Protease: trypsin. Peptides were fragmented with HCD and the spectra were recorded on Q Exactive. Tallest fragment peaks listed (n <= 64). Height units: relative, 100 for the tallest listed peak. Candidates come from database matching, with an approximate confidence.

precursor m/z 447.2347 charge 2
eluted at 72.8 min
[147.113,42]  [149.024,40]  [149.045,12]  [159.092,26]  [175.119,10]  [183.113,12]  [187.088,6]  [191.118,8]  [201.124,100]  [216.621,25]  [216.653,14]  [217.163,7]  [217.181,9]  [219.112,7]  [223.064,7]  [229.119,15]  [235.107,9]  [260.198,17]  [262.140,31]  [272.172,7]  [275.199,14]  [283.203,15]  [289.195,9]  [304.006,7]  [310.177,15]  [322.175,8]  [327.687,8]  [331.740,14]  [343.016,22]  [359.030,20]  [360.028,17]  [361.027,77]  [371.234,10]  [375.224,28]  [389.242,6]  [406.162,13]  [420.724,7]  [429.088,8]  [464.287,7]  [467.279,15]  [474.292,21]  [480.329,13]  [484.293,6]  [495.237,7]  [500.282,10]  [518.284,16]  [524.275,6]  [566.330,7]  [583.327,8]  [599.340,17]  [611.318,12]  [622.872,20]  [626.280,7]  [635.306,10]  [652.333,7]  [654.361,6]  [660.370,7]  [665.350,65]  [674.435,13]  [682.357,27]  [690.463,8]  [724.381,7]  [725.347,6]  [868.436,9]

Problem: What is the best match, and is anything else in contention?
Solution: DLFEELK [98%]

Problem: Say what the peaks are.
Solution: 147.113: y1, 201.124: a2, 229.119: b2, 260.198: y2, 371.234: y3-H2O, 389.242: y3, 406.162: int. FEE, 518.284: y4, 665.350: y5

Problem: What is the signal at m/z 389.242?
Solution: That peak, m/z 389.242, is y3: the last 3 residues (ELK), charge 1+.

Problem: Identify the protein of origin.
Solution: Glypican 4 (GPC4, F1MCX1), residues 141 to 147.

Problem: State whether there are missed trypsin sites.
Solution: No missed cleavages.